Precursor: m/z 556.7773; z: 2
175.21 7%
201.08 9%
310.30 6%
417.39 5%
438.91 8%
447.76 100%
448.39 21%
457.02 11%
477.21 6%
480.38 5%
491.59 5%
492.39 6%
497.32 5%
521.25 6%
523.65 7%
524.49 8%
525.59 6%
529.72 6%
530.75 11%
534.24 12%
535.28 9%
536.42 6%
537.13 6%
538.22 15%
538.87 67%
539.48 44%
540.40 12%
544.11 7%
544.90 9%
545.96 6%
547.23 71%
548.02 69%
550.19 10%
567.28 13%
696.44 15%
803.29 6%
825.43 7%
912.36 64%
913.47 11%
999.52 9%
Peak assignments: 201.08 -> b2 | 310.30 -> y2 | 417.39 -> b4 | 447.76 -> y8-H2O^2+ | 457.02 -> y8^2+ | 480.38 -> y4 | 550.19 -> y5-NH3 | 567.28 -> y5 | 696.44 -> y6 | 803.29 -> b8 | 825.43 -> y7 | 912.36 -> y8 | 913.47 -> y8 isotope | 999.52 -> y9
Plausible peptides:
1) LSSEESGLYK: confident
Elemental formula: C48H77N11O19 | Monoisotopic mass: 1111.5397 Da | Mass error: +0.3 ppm | Matched intensity: 38% | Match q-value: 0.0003 | Measured neutral mass: 1111.540 Da

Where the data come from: The study's record names Bathymodiolus thermophilus and Bathymodiolus azoricus. Sample details: material: gill tissue. Digestion was done with trypsin. Fragment m/z values are accurate only to about 0.5.